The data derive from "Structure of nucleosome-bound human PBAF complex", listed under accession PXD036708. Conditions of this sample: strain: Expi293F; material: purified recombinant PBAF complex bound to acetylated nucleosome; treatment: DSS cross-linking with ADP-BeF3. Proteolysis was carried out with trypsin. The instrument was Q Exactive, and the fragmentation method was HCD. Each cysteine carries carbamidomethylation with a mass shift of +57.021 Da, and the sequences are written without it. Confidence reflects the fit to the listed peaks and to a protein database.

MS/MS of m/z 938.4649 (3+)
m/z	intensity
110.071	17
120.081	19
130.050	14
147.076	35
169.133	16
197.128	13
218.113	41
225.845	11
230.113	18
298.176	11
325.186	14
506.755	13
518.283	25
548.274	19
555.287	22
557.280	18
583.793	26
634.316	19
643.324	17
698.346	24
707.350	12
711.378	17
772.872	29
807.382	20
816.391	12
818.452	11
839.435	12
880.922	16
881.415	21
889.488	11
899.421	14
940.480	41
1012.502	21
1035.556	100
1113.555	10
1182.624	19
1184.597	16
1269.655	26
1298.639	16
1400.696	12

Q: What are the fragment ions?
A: 147.076: y1 +Q, 218.113: y2 +A, 555.287: y5 +HTV, 711.378: y7 +GV, 839.435: y8 +Q, 1035.556: y10 +PV, 518.283: y10^2, 1182.624: y11 +F, 1269.655: y12 +S, 1400.696: y13 +M, 298.176: b3 +TPV, 698.346: b7, 899.421: b9 +SN, 1012.502: b10 +L, 1113.555: b11 +T, 1184.597: b12 +A, 1298.639: b25^2, 130.050: y1-NH3, 881.415: b9-H2O, 169.133: int(PV-CO), 197.128: int(PV), 230.113: int(TQ), 325.186: int(PVQ), 110.071: imm(H), 120.081: imm(F)

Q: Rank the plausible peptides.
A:
1. TPVANQSSNLTATQMSFPVQGVHTVAQ	95%
2. PTVANQSSNLTATQMSFPVQGVHTVAQ	5%
The peaks leave doubt about the order of one residue pair.